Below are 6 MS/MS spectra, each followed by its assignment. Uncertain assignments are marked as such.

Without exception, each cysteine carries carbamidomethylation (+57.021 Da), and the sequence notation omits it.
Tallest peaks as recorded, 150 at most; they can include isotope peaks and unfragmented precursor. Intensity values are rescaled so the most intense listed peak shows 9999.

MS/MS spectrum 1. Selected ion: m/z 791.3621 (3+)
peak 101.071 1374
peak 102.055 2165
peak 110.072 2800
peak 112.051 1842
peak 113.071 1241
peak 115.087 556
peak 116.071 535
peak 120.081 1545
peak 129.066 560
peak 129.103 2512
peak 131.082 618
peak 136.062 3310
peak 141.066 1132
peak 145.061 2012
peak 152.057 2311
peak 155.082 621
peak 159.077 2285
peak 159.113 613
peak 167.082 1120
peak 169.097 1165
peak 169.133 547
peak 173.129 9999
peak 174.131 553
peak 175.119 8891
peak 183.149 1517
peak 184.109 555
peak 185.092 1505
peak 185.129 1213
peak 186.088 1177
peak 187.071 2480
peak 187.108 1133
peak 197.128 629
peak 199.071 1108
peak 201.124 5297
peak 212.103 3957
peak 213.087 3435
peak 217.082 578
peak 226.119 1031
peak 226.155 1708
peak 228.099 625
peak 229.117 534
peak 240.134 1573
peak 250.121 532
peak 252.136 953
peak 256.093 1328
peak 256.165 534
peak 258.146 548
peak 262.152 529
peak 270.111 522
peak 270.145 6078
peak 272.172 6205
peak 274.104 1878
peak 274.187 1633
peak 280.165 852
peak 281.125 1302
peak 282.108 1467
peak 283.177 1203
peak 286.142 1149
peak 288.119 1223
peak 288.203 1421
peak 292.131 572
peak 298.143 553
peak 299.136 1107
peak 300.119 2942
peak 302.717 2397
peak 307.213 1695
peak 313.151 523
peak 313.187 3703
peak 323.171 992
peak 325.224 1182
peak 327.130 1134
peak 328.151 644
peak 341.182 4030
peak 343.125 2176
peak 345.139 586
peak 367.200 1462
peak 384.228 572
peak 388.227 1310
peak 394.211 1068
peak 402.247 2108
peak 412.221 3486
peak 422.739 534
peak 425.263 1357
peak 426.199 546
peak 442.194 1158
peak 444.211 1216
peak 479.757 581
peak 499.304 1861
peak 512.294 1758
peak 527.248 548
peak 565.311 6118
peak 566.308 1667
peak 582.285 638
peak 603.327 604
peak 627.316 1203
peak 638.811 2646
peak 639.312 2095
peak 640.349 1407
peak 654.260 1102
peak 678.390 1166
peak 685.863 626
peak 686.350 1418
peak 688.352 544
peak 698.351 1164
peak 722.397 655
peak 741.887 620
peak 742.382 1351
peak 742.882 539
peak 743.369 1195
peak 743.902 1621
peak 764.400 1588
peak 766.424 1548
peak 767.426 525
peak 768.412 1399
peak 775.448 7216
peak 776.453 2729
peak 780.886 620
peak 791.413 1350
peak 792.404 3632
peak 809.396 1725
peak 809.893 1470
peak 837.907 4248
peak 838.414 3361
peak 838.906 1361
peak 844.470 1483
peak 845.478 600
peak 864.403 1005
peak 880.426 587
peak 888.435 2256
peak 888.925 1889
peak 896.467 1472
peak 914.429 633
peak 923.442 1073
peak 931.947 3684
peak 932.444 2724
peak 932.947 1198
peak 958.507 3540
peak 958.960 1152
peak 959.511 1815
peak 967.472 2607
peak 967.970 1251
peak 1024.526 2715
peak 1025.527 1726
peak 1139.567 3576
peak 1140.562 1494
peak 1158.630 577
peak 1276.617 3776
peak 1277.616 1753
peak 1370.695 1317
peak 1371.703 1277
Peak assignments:
175.119  y1
288.203  y2
425.263  y3
512.294  y4
640.349  y5
768.412  y6
896.467  y7
1024.526  y8
1276.617  y10
638.811  y10 2+
688.352  y11 2+
780.886  y13 2+
809.396  y14 2+
837.907  y15 2+
888.435  y16 2+
931.947  y17 2+
967.472  y18 2+
201.124  b2
743.369  y12-H2O 2+
923.442  y17-NH3 2+
958.960  y18-NH3 2+
270.145  b3-H3PO4
341.182  b4-H3PO4
412.221  b5-H3PO4
173.129  a2
101.071  imm Q
110.072  imm H
174.131  a2 isotope
639.312  y10 2+ isotope
809.893  y14 2+ isotope
838.414  y15 2+ isotope
838.906  y15 2+ 2nd isotope
888.925  y16 2+ isotope
932.444  y17 2+ isotope
932.947  y17 2+ 2nd isotope
967.970  y18 2+ isotope
1025.527  y8 isotope
1277.616  y10 isotope
Top candidate: SLS[Phospho]AASTGGGQVHDQQQQSHIR (high)
Calculated monoisotopic mass: 2371.0666 Da

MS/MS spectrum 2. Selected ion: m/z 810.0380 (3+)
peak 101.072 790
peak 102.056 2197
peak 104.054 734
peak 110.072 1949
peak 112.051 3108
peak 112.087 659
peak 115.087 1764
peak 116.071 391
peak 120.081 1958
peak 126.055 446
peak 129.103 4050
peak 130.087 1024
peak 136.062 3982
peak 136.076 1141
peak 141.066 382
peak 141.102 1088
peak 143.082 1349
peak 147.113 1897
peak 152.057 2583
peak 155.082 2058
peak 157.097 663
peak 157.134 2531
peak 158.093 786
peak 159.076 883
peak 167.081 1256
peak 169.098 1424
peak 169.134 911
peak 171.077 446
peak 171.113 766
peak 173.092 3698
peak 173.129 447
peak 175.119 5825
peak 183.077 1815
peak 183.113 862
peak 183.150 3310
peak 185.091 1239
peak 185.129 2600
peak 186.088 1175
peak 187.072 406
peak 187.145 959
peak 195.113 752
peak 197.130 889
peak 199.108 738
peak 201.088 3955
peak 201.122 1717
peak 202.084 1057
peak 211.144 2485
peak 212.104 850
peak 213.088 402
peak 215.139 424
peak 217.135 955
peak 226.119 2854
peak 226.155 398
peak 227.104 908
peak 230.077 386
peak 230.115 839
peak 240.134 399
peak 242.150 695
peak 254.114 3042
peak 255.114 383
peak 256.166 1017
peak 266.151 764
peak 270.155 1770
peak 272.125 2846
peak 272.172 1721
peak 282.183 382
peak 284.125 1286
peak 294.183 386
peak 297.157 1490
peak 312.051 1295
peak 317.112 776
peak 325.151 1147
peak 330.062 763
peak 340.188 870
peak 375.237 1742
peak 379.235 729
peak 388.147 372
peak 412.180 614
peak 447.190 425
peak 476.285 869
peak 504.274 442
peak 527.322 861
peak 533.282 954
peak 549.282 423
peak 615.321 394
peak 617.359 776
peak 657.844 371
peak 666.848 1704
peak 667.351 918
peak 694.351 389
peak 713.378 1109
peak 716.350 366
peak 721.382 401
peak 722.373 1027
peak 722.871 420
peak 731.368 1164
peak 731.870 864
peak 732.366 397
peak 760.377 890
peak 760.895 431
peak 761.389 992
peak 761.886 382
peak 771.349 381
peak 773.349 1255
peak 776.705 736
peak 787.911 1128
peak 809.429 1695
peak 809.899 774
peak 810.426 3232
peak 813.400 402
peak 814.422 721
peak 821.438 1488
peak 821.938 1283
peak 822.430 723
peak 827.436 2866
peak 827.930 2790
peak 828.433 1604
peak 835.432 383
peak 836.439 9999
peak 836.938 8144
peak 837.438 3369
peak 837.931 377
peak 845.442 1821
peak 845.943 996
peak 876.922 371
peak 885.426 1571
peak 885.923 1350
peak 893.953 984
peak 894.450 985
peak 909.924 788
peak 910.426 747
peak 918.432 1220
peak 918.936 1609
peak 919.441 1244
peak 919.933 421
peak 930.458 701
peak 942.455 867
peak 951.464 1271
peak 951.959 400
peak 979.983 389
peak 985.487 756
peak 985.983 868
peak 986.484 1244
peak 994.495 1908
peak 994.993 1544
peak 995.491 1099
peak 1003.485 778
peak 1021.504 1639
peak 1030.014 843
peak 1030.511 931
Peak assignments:
175.119  y1
375.237  y3
504.274  y4
617.359  y5
885.426  y15 2+
201.088  b2
272.125  b3
158.093  y1-NH3
666.848  y12-H3PO4 2+
731.368  y13-H3PO4 2+
771.349  y13-H2O 2+
787.911  y14-H3PO4 2+
836.439  y15-H3PO4 2+
876.922  y15-NH3 2+
893.953  y16-H3PO4 2+
994.495  y18-H3PO4 2+
1030.014  y19-H3PO4 2+
183.077  b2-H2O
254.114  b3-H2O
325.151  b4-H2O
412.180  b5-H2O
102.056  a1
173.092  a2
212.104  AAS-H2O internal
230.115  AAS internal
317.112  SND internal
340.188  PLE internal
388.147  ASND internal
112.087  imm R-NH3
255.114  b3-H2O isotope
667.351  y12-H3PO4 2+ isotope
731.870  y13-H3PO4 2+ isotope
732.366  y13-H3PO4 2+ 2nd isotope
836.938  y15-H3PO4 2+ isotope
837.438  y15-H3PO4 2+ 2nd isotope
837.931  y15-H3PO4 2+ 3rd isotope
885.923  y15 2+ isotope
894.450  y16-H3PO4 2+ isotope
994.993  y18-H3PO4 2+ isotope
995.491  y18-H3PO4 2+ 2nd isotope
1030.511  y19-H3PO4 2+ isotope
Top candidate: EAAASNDPLETNSTRSS[Phospho]LESLR (very low) or EAAASNDPLETNSTRS[Phospho]SLESLR (very low) or EAAASNDPLETNS[Phospho]TRSSLESLR (very low) or EAAASNDPLET[Phospho]NSTRSSLESLR (very low)
The peaks do not settle the modification site.

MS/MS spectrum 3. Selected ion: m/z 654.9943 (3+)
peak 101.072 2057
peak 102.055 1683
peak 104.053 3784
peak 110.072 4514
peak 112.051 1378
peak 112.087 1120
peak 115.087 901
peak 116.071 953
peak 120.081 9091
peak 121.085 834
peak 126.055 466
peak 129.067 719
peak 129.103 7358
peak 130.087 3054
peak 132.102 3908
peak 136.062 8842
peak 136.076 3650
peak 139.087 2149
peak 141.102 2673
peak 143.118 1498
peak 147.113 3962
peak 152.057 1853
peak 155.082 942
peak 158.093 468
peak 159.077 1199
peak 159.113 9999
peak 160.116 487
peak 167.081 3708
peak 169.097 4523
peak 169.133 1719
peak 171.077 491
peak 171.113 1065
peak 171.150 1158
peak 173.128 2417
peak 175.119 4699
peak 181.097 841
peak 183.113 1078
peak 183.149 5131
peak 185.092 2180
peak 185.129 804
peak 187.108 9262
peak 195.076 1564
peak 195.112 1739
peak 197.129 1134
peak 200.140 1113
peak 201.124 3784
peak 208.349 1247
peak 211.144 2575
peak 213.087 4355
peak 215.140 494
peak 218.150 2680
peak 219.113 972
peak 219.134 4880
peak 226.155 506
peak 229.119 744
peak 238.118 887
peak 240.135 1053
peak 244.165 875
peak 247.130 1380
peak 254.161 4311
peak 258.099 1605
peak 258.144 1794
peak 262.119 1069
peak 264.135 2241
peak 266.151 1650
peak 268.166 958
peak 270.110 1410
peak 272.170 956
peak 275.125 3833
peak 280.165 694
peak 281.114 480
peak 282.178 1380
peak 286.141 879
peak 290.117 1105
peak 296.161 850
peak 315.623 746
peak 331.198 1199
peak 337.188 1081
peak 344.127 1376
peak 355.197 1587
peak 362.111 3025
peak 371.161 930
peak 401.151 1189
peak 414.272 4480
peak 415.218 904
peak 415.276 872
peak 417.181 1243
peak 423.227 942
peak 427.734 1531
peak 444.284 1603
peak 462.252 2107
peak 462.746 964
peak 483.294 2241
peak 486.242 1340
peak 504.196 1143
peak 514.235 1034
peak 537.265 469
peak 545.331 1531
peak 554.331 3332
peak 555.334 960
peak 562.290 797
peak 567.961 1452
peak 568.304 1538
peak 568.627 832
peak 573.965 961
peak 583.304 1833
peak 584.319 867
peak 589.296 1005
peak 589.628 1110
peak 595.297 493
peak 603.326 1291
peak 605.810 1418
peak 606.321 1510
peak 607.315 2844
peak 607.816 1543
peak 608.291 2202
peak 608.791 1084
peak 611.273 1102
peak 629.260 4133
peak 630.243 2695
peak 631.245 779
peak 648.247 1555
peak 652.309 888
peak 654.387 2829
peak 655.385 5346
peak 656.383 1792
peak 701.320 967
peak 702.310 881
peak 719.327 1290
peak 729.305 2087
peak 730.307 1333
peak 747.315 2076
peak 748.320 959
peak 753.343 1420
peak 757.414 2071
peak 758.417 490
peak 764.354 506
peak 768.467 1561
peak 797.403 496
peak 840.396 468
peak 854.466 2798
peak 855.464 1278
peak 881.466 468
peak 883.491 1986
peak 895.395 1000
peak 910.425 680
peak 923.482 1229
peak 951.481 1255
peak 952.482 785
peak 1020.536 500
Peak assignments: -
Top candidate: unassigned

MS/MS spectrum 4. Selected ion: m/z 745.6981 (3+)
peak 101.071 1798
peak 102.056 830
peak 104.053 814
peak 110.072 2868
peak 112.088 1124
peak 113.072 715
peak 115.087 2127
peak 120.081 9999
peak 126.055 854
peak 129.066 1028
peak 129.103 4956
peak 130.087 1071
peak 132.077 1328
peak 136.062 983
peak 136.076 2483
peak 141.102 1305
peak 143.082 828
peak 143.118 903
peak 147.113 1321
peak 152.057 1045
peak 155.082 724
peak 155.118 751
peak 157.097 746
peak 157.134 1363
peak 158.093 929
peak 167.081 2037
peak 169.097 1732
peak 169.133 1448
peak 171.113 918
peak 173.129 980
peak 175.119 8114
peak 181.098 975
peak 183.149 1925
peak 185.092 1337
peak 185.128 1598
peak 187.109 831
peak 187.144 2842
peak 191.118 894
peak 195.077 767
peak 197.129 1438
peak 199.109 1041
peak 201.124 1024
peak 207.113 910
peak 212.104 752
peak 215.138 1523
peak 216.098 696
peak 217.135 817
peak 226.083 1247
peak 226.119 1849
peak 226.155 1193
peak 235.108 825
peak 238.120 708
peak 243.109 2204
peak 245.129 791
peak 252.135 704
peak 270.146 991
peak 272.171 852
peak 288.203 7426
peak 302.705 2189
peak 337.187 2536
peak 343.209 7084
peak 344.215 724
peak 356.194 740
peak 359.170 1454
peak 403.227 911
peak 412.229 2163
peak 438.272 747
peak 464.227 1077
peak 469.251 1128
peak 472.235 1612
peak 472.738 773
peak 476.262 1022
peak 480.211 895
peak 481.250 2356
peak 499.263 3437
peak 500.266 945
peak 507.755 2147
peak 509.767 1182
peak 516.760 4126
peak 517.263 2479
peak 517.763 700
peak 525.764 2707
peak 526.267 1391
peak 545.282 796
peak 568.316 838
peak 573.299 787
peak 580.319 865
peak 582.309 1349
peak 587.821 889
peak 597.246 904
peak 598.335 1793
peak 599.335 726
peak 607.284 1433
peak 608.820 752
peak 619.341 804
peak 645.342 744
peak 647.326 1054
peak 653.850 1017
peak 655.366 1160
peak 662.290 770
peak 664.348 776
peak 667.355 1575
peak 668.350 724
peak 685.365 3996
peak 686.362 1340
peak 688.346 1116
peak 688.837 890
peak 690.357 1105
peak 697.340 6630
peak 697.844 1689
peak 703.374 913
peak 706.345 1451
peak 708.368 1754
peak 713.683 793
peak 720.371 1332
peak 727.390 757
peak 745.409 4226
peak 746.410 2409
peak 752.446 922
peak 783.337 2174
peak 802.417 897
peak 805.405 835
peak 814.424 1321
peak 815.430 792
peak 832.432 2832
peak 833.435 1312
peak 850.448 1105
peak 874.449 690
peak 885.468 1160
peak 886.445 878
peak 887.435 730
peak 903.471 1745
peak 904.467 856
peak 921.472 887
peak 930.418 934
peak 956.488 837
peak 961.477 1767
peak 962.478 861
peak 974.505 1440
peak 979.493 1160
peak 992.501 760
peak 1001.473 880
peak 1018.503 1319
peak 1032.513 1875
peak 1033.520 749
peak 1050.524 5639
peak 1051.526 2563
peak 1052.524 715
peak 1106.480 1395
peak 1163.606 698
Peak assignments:
175.119  y1
343.209  y3
597.246  y5
783.337  y7
930.418  y8
1001.473  y9
215.138  b2
272.171  b3
708.368  b7
805.405  b8
403.227  b8 2+
979.493  b10
1050.524  b11
525.764  b11 2+
1163.606  b12
582.309  b12 2+
158.093  y1-NH3
412.229  y4-H3PO4
499.263  y5-H3PO4
598.335  y6-H3PO4
685.365  y7-H3PO4
832.432  y8-H3PO4
903.471  y9-H3PO4
974.505  y10-H3PO4
1018.503  y21-H3PO4 2+
197.129  b2-H2O
690.357  b7-H2O
874.449  b9-H2O
961.477  b10-H2O
481.250  b10-H2O 2+
1032.513  b11-H2O
516.760  b11-H2O 2+
573.299  b12-H2O 2+
608.820  b13-H2O 2+
187.144  a2
115.087  AA-CO internal
141.102  PA-CO internal
143.082  AA internal
143.118  LG-CO internal
155.082  GP internal
157.097  PS-CO internal
157.134  AL-CO internal
167.081  PS-H2O internal
169.097  PA internal
171.113  LG internal
181.098  TP-H2O internal
185.092  PS internal
185.128  AL internal
187.109  SV internal
199.109  TP internal
207.113  FS-CO internal
235.108  FS internal
110.072  imm H
112.088  imm R-NH3
120.081  imm F
344.215  y3 isotope
500.266  y5-H3PO4 isotope
517.263  b11-H2O 2+ isotope
517.763  b11-H2O 2+ 2nd isotope
526.267  b11 2+ isotope
599.335  y6-H3PO4 isotope
686.362  y7-H3PO4 isotope
833.435  y8-H3PO4 isotope
904.467  y9-H3PO4 isotope
962.478  b10-H2O isotope
1033.520  b11-H2O isotope
1051.526  b11 isotope
1052.524  b11 2nd isotope
Top candidate: TLGPHTTPSSALAAFSVSS[Phospho]PAR (high)
Calculated monoisotopic mass: 2234.0733 Da

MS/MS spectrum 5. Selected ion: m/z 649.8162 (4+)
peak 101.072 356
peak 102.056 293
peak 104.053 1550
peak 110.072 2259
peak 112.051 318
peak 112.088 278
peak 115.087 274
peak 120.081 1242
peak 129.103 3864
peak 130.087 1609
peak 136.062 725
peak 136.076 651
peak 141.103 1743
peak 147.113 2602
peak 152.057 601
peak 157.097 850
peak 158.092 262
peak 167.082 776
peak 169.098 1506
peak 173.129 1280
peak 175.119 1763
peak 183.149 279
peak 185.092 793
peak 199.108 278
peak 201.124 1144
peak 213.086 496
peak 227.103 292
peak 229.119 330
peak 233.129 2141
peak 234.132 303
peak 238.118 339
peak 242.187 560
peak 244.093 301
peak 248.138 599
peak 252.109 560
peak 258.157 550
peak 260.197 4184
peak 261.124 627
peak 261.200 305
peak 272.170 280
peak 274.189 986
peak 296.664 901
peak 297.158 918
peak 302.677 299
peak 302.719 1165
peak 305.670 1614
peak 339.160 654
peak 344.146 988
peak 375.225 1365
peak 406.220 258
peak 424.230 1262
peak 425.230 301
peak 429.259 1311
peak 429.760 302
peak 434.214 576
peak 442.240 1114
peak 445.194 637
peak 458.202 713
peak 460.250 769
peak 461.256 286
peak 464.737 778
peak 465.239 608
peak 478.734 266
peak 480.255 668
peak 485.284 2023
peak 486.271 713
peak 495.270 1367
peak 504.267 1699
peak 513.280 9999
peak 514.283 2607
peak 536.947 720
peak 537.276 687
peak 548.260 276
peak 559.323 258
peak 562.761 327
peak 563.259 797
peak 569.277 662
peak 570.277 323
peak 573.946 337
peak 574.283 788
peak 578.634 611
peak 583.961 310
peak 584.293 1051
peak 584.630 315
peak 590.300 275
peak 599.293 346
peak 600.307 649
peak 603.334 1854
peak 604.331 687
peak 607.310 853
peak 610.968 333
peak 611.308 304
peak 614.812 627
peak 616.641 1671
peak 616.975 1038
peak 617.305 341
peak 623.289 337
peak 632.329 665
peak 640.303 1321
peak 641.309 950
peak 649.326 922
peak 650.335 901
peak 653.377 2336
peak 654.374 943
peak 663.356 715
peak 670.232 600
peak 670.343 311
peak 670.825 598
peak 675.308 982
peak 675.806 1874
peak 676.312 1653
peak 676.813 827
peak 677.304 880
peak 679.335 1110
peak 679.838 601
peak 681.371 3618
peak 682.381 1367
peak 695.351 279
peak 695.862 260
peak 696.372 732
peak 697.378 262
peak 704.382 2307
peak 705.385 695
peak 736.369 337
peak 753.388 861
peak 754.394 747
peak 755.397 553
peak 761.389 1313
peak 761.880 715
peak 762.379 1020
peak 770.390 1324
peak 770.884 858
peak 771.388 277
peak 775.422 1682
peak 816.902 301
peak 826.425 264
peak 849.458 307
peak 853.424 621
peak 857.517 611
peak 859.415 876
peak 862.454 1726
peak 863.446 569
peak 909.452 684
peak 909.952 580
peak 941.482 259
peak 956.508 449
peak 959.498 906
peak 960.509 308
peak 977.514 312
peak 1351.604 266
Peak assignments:
147.113  y1
260.197  y2
375.225  y3
504.267  y4
603.334  y5
704.382  y6
775.422  y7
862.454  y8
959.498  y9
480.255  y9 2+
258.157  b2
442.240  b4
513.280  b5
305.670  b6 2+
681.371  b7
849.458  b9
977.514  b10
614.812  b12 2+
679.335  b13 2+
129.103  y1-H2O
130.087  y1-NH3
242.187  y2-H2O
1351.604  y12-NH3
675.806  y12-H2O 2+
909.452  y17-H3PO4 2+
424.230  b4-H2O
495.270  b5-H2O
248.138  b5-H2O 2+
296.664  b6-H2O 2+
297.158  b6-NH3 2+
663.356  b7-H2O
761.389  b8-NH3
670.825  b13-NH3 2+
770.390  b15-H3PO4 2+
485.284  a5
653.377  a7
141.103  AP-CO internal
157.097  PS-CO internal
167.082  PS-H2O internal
169.098  AP internal
173.129  TV-CO internal
185.092  PS internal
199.108  TP internal
201.124  TV internal
229.119  VE internal
244.093  NE internal
252.109  HN internal
344.146  VED internal
434.214  PAQH internal
445.194  TVED internal
465.239  PAPAQ internal
548.260  PAQHN internal
677.304  PAQHNE internal
101.072  imm Q
102.056  imm E
110.072  imm H
112.088  imm R-NH3
261.200  y2 isotope
425.230  b4-H2O isotope
514.283  b5 isotope
604.331  y5 isotope
654.374  a7 isotope
676.312  y12-H2O 2+ isotope
676.813  y12-H2O 2+ 2nd isotope
679.838  b13 2+ isotope
682.381  b7 isotope
705.385  y6 isotope
770.884  b15-H3PO4 2+ isotope
771.388  b15-H3PO4 2+ 2nd isotope
863.446  y8 isotope
909.952  y17-H3PO4 2+ isotope
960.509  y9 isotope
Top candidate: RTPSAPAPAQHNELS[Phospho]PSATVEDLK (very high)
Calculated monoisotopic mass: 2595.2330 Da

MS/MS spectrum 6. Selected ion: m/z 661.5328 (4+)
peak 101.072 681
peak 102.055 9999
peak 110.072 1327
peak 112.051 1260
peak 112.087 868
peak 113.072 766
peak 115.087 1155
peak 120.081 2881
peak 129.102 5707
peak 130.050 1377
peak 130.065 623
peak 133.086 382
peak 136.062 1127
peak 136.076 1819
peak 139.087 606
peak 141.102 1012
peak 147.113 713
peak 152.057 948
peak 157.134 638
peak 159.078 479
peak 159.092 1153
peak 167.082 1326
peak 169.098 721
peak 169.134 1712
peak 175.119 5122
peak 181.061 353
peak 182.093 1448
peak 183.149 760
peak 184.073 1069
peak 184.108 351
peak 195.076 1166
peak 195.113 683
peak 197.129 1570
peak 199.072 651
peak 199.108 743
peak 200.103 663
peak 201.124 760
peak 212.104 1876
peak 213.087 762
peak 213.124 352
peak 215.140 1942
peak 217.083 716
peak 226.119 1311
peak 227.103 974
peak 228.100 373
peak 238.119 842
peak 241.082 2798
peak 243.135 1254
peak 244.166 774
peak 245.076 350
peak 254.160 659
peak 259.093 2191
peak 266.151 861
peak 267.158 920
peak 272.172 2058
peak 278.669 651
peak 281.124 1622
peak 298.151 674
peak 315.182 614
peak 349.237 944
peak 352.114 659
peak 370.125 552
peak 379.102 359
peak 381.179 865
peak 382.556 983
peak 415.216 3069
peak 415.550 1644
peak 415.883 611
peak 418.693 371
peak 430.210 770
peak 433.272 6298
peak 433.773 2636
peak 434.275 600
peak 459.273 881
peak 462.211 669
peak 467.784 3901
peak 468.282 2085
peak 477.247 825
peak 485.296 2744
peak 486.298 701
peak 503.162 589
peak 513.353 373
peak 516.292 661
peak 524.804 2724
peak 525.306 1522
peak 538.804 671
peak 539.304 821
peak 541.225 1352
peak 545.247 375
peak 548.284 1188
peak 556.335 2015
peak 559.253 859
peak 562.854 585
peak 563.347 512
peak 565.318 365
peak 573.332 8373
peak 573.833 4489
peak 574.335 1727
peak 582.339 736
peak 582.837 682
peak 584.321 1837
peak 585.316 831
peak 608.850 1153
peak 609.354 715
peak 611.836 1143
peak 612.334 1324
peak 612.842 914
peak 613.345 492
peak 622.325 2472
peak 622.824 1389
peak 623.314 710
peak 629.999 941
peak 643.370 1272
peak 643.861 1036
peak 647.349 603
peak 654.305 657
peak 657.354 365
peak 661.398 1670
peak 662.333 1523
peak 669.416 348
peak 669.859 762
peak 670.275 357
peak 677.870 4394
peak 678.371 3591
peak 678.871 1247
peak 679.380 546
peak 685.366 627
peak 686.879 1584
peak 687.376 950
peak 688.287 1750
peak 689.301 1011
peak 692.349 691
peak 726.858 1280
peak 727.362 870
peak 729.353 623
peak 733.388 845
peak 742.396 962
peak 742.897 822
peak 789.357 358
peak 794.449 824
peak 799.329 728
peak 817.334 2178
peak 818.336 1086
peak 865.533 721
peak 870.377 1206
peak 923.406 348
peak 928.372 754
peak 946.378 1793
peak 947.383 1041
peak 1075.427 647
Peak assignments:
175.119  y1
485.296  y4
556.335  y5
278.669  y5 2+
669.416  y6
865.533  y8
433.272  y8 2+
622.325  y11 2+
415.216  y11 3+
315.182  b2
430.210  b3
559.253  b4
688.287  b5
817.334  b6
946.378  b7
1075.427  b8
539.304  y5-NH3
467.784  y9-H3PO4 2+
524.804  y10-H3PO4 2+
573.332  y11-H3PO4 2+
608.850  y12-H3PO4 2+
692.349  y13-H3PO4 2+
298.151  b2-NH3
670.275  b5-H2O
799.329  b6-H2O
928.372  b7-H2O
226.119  APG internal
379.102  PNS[Phospho] internal
503.162  DEEE internal
102.055  imm E
112.087  imm R-NH3
159.092  imm W
415.550  y11 3+ isotope
415.883  y11 3+ 2nd isotope
433.773  y8 2+ isotope
434.275  y8 2+ 2nd isotope
468.282  y9-H3PO4 2+ isotope
486.298  y4 isotope
525.306  y10-H3PO4 2+ isotope
573.833  y11-H3PO4 2+ isotope
574.335  y11-H3PO4 2+ 2nd isotope
609.354  y12-H3PO4 2+ isotope
622.824  y11 2+ isotope
689.301  b5 isotope
818.336  b6 isotope
947.383  b7 isotope
Top candidate: KWDEEEEESS[Phospho]APNS[Phospho]PVLAPGRR (moderate) or KWDEEEEES[Phospho]SAPNS[Phospho]PVLAPGRR (very low)
The peaks do not settle the modification site.

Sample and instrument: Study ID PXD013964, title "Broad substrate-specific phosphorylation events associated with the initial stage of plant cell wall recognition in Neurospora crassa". The analysed material came from Neurospora crassa. Acquisition was done on Q Exactive.